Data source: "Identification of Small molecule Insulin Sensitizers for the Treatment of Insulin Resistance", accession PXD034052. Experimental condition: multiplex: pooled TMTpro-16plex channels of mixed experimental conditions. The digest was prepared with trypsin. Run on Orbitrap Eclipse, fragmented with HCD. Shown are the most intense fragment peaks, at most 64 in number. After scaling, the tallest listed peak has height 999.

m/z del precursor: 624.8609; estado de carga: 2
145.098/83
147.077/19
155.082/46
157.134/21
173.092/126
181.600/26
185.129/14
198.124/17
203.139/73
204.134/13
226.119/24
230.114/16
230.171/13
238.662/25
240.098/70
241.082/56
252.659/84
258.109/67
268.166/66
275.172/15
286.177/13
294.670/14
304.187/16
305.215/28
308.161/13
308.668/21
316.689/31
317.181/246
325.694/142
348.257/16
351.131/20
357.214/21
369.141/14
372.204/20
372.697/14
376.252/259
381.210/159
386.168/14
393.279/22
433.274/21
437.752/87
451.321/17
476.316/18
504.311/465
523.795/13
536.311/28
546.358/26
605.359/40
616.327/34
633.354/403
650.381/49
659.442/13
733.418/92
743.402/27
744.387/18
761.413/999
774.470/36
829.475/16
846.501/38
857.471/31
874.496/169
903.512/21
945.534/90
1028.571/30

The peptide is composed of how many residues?
The peptide is 9 residues long.

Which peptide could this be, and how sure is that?
[TMTpro]-AQEQLATAL, probability 99%

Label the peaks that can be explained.
int. AT-CO at 145.10; int. AT-H2O at 155.08; int. AT at 173.09; y2-H2O at 185.13; y2 at 203.14; int. QE-CO at 230.11; int. QE-H2O at 240.10; int. QE at 258.11; y3-H2O at 286.18; y3 at 304.19; tag ion at 305.22; a1 at 348.26; y4-H2O at 357.21; b1 at 376.25; int. QEQ at 386.17; a2 at 476.32; b2 at 504.31; a3 at 605.36; b3-NH3 at 616.33; b3 at 633.35; a4 at 733.42; b4-H2O at 743.40; b4-NH3 at 744.39; b4 at 761.41; a5 at 846.50; b5-NH3 at 857.47; b5 at 874.50; b6 at 945.53; b7-H2O at 1028.57

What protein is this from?
Tropomyosin alpha-4 chain (Tpm4, Q6IRU2), residues 66 to 74.